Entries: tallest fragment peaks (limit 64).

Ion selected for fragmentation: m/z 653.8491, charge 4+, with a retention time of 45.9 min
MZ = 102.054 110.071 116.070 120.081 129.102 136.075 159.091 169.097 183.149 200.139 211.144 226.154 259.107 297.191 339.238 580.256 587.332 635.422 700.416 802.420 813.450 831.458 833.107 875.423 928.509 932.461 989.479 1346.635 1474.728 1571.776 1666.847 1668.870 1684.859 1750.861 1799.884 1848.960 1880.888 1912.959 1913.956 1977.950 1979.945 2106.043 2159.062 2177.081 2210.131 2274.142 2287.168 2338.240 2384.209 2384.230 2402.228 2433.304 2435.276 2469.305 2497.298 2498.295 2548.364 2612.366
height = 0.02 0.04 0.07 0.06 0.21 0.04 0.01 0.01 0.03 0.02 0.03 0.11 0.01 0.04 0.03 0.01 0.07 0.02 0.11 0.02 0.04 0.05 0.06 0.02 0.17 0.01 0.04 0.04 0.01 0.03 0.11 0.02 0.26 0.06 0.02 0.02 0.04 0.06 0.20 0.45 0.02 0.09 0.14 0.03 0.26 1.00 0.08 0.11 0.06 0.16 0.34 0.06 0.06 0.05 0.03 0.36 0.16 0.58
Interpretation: LPKPAKPMSQMRM(+15.99)ATPMLMRALP 50% / LPKPAKPMSQM(+15.99)RMATPMLMRALP 40% / LPKPAKPM(+15.99)SQMRMATPMLMRALP 5%
Observed mass: 2611.367 Da
Fragment matches, assuming the first: {"116.070": "y1", "587.332": "y5", "700.416": "y6", "831.458": "y7", "928.509": "y8", "1880.888": "y16", "1977.950": "y17", "989.479": "y17 2+", "2106.043": "y18", "2177.081": "y19", "2274.142": "y20", "2402.228": "y21", "211.144": "b2", "339.238": "b3", "635.422": "b6", "1684.859": "b15", "1912.959": "b17", "2384.230": "b21", "2497.298": "b22", "833.107": "b22 3+", "1913.956": "y17-CH4SO", "2159.062": "y19-H2O", "2210.131": "y20-CH4SO", "2338.240": "y21-CH4SO", "2435.276": "y22-CH4SO", "1666.847": "b15-H2O", "1848.960": "b17-CH4SO", "2433.304": "b22-CH4SO", "183.149": "a2", "2469.305": "a22", "2612.366": "prec", "169.097": "int(PA)", "200.139": "int(AK)", "226.154": "int(PK)", "297.191": "int(KPA)"}

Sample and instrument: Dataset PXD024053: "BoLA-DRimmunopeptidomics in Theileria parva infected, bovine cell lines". The specimen is from Bos taurus. Cell lysis, BoLA-I depletion then BoLA-DR immunoaffinity capture (ILA-21), acid elution, RP-HPLC fractionation with odd/even pooling; nanoLC-MS/MS on PepMap C18, HCD top20 on Orbitrap Fusion Lumos or Q Exactive HF-X. Sample preparation did not include digestion with a protease.